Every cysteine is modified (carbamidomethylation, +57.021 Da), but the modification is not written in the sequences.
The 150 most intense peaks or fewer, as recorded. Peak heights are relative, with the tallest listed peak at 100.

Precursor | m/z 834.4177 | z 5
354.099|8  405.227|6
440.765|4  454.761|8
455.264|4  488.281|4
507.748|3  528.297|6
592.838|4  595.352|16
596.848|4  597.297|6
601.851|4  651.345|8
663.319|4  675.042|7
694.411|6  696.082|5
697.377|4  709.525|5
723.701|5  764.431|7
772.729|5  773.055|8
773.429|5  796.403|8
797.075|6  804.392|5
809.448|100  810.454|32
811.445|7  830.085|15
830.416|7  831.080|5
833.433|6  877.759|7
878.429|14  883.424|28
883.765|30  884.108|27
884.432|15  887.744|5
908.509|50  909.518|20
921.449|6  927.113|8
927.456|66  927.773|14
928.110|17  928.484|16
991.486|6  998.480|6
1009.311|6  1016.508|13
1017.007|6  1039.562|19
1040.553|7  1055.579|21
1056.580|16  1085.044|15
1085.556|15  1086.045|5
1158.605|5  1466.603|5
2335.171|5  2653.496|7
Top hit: N[Deamidated]LPRLVRPEVDVMCTAFHDNEETFLKKYLYEIAR (very likely, 85%)
Elemental formula: C187H291N49O55S2
Calculated monoisotopic mass: 4167.0922 Da
Mass error: -9.6 ppm
Protein's organism: Homo sapiens
Neutral mass: 4167.052 Da
Residues the ladder does not order: N1-L5, R7-V10, D11-V12, D19-K26, K27-Y28, E31-R34
Annotated peaks: 488.281 = y4; 528.297 = y8^2+; 595.352 = b5; 651.345 = y5; 694.411 = b6; 723.701 = y17^3+; 764.431 = y6; 772.729 = y18^3+; 796.403 = y19^3+; 830.085 = y20^3+; 830.416 = y20^3+ isotope; 883.424 = y21^3+; 883.765 = y21^3+ isotope; 927.113 = y22^3+; 991.486 = b17-18^2+; 998.480 = y24^3+; 1016.508 = y16^2+; 1017.007 = y16^2+ isotope; 1055.579 = y8; 1056.580 = y8 isotope; 1085.044 = y17^2+; 1158.605 = y18^2+

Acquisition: Species of origin: Homo sapiens. Fragmentation method: HCD.